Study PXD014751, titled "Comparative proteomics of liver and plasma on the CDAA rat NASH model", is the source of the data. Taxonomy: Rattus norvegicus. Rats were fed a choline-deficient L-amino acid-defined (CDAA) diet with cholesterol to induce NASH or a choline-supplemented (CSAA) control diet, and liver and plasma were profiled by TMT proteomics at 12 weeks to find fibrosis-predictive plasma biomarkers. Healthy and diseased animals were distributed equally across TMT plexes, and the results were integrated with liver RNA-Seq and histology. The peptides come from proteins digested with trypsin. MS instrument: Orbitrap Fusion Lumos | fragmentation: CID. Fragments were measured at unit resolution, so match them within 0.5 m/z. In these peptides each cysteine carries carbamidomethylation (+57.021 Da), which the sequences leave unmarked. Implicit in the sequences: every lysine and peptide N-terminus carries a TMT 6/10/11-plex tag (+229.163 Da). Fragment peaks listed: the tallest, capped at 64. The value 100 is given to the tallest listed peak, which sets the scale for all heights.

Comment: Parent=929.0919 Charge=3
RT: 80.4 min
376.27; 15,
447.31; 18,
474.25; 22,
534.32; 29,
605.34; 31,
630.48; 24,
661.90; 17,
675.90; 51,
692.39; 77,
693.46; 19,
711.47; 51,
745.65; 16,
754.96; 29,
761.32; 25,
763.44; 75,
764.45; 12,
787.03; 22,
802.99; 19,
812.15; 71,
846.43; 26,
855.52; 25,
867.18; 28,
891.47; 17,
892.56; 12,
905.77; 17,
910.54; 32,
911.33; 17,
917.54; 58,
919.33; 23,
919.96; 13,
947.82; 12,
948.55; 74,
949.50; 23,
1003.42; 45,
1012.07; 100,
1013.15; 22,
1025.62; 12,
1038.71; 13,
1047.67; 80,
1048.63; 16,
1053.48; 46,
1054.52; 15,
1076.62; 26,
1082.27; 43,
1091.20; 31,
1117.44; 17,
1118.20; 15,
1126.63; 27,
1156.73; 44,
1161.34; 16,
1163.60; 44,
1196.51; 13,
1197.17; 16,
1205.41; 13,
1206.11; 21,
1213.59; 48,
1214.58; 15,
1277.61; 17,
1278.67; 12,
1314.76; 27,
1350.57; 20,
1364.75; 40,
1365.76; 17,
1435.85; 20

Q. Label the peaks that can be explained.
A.
y1	376.27
y2	447.31
y3	534.32
y4	605.34
y5	692.39
y6	763.44
y7	891.47
y8	948.55
y9	1076.62
y10	1163.60
y11	1277.61
y12	1364.75
y13	1435.85
y14^2+	787.03
y15^2+	867.18
y20^2+	1156.73
b2	474.25
b5	761.32
b7	1053.48
b8	1213.59
b9	1350.57
b10^2+	711.47
b11^2+	754.96
b12^2+	812.15
b13^2+	855.52
b14^2+	919.33
b15^2+	947.82
b16^2+	1012.07
b17^2+	1047.67
b18^2+	1091.20
b19^2+	1126.63
y11-H2O^2+	630.48
b12-H2O^2+	802.99
b13-H2O^2+	846.43
b14-H2O^2+	910.54
b19-H2O^2+	1117.44
b9^2+ or y17^3+	675.90
b21-H2O^2+ or b8-NH3	1196.51
y5 iso1	693.46
y6 iso1	764.45
y8 iso1	949.50
b7 iso1	1054.52
b8 iso1	1214.58
y11 iso1	1278.67
y12 iso1	1365.76

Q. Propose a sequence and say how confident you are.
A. {"EDTGEYECHASNSQGQASASAK": "firm"}

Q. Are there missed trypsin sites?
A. None.

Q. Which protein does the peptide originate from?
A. Insulin-like growth factor binding protein 7 (Igfbp7, F1M9B2), residues 332 to 353.

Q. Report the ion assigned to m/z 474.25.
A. m/z 474.25 corresponds to b2, i.e. the first 2 residues (ED), charge 1+.

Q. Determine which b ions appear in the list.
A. b2, b5, b7, b8, b9, b10, b11, b12, b13, b14, b15, b16, b17, b18 and b19.